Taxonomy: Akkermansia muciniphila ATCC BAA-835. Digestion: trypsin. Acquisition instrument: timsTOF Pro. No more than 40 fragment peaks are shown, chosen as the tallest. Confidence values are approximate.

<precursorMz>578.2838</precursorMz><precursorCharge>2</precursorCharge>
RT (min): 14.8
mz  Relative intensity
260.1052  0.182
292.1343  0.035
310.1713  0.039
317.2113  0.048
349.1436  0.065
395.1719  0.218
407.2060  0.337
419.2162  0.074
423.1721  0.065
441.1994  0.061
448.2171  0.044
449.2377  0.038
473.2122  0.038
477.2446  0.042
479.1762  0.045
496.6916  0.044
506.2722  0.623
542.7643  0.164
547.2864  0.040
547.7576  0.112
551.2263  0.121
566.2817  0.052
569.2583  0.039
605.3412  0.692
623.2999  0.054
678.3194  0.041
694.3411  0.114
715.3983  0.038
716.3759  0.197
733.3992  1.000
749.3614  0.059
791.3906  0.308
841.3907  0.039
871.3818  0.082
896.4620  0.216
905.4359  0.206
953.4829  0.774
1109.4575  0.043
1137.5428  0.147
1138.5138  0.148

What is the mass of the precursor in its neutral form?
1154.553 Da; that is (m/z − 1.00728) times 2.

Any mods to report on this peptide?
No reportable modification.

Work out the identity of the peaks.
407.2060 -> y(3), 506.2722 -> y(4), 605.3412 -> y(5), 733.3992 -> y(6), 896.4620 -> y(7), 953.4829 -> y(8), 477.2446 -> y(8)++, 542.7643 -> y(9)++, 260.1052 -> b(3), 423.1721 -> b(4), 551.2263 -> b(5), 749.3614 -> b(7), 716.3759 -> y(6)-NH3, 395.1719 -> a(4), 448.2171 -> internal GYQV

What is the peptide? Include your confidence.
AMGYQVVMTR, 0.99